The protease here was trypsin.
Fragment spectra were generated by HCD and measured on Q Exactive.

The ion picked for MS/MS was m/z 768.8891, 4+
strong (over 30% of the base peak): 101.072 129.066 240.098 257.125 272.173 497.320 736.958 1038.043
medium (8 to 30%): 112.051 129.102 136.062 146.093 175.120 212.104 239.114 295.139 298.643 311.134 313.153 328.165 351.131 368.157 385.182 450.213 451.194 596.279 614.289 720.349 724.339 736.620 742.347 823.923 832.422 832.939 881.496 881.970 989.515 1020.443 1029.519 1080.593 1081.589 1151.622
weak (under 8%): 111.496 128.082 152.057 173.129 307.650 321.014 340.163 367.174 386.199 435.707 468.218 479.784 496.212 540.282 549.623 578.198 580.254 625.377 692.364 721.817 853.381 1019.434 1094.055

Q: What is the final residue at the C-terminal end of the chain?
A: It is arginine (R).

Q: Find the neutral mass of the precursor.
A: 3071.527 Da [(m/z − 1.00728) × 4].

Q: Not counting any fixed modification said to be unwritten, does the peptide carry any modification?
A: No modification to report.

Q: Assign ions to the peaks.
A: 175.120 y1 +R, 272.173 y2 +P, 497.320 y4 +PK, 625.377 y5 +Q, 881.496 y7 +QQ, 1080.593 y9 +AQ, 1151.622 y10 +A, 881.970 y15++, 989.515 y17++ +SQ, 1038.043 y18++ +P, 692.364 y18+++, 257.125 b2 +QQ, 328.165 b3 +A, 385.182 b4 +G, 614.289 b6 +TQ, 742.347 b7 +Q, 823.923 y14-NH3++, 1029.519 y18-NH3++, 239.114 b2-H2O, 240.098 b2-NH3, 311.134 b3-NH3, 367.174 b4-H2O, 368.157 b4-NH3, 468.218 b5-H2O, 596.279 b6-H2O, 724.339 b7-H2O, 853.381 b8-NH3, 101.072 a1, 129.066 int. AG, 295.139 int. QPS-H2O, 313.153 int. QPS, 540.282 int. PSQVQ, 1081.589 y9 13C

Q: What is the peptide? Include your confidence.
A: QQAGTQQQQPSQVQQQQAAQQQQPKPR - high

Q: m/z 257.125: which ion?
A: The m/z 257.125 peak is b2, meaning the first 2 residues (QQ), charge 1+.

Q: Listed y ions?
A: y1, y2, y4, y5, y7, y9, y10, y15, y17 and y18.

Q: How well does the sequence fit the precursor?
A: The m/z calculates to 768.8884, so the error is +0.9 ppm.